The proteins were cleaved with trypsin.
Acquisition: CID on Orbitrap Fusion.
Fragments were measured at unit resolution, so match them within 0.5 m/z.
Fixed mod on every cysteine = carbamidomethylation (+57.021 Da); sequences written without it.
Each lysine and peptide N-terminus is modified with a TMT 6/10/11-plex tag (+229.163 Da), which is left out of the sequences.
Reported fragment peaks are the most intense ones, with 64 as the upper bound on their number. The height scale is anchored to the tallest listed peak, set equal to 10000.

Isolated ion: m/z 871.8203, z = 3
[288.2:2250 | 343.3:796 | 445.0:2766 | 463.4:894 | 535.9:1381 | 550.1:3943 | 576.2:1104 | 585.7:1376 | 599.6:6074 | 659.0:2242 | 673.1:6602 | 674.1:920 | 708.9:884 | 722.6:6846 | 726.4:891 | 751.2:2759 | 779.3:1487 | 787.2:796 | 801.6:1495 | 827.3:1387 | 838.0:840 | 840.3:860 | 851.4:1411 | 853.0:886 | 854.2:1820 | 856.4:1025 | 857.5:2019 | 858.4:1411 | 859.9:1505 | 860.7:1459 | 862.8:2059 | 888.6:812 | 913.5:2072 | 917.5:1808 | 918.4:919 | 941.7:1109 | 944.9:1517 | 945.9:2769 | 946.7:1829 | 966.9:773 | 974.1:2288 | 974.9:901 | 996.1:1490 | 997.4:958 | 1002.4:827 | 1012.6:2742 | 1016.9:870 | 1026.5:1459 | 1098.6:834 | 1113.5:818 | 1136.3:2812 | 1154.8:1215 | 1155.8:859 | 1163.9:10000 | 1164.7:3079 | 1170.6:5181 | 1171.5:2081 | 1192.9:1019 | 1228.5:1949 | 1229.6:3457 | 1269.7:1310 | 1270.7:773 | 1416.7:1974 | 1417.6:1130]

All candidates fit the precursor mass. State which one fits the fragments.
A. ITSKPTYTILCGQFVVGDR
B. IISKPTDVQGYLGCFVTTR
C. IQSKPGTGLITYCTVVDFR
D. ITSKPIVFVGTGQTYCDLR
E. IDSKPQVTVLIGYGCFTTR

The answer is ITSKPIVFVGTGQTYCDLR, option D.

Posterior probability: 0.99
Identified fragments:
288.2  y(2) +LR
726.4  y(5) +YCD
827.3  y(6) +T
1012.6  y(8) +GQ
1113.5  y(9) +T
1170.6  y(10) +G
585.7  y(10)^2+
1269.7  y(11) +V
1416.7  y(12) +F
708.9  y(12)^2+
1136.3  y(18)^2+
343.3  b(1) +I
888.6  b(4) +TSK
445.0  b(4)^2+
1098.6  b(6) +PI
550.1  b(6)^2+
599.6  b(7)^2+ +V
673.1  b(8)^2+ +F
722.6  b(9)^2+ +V
751.2  b(10)^2+ +G
801.6  b(11)^2+ +T
944.9  b(14)^2+ +GQT
1026.5  b(15)^2+ +Y
1163.9  b(17)^2+ +CD
1154.8  b(17)-H2O^2+
1171.5  y(10) isotope
1270.7  y(11) isotope
1417.6  y(12) isotope